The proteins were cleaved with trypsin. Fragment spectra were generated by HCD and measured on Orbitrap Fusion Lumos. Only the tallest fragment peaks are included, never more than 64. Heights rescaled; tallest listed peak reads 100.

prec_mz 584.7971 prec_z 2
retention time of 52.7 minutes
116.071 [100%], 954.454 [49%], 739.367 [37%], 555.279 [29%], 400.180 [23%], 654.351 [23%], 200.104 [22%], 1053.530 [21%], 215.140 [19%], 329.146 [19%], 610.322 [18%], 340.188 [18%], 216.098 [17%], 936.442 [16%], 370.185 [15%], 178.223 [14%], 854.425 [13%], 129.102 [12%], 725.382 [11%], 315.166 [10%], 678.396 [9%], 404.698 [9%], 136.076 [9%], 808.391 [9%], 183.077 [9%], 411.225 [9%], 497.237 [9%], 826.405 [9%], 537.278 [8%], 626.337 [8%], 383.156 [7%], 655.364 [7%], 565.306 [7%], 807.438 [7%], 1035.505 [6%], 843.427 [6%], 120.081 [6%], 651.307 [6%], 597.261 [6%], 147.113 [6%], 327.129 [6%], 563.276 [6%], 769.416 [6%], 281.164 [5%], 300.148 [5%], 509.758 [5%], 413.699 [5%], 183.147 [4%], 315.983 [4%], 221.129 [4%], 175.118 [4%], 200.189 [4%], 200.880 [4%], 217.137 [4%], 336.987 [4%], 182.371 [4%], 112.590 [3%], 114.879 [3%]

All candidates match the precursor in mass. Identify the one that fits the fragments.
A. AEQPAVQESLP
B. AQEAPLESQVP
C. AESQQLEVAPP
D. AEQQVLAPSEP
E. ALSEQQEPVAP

B, AQEAPLESQVP.

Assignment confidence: secure, 99%
Peak assignments:
y1+ 116.071
b2-NH3+ 183.077
b2+ 200.104
y2+ 215.140
int SQ 216.098
int SQV 315.166
b3+ 329.146
int PLE 340.188
b4-NH3+ 383.156
b4+ 400.180
int EAPL 411.225
b5+ 497.237
int PLESQ 555.279
b6+ 610.322
y6-H2O+ 654.351
b7+ 739.367
y7+ 769.416
b8-H2O+ 808.391
b8+ 826.405
b9-H2O+ 936.442
b9+ 954.454
b10-H2O+ 1035.505
b10+ 1053.530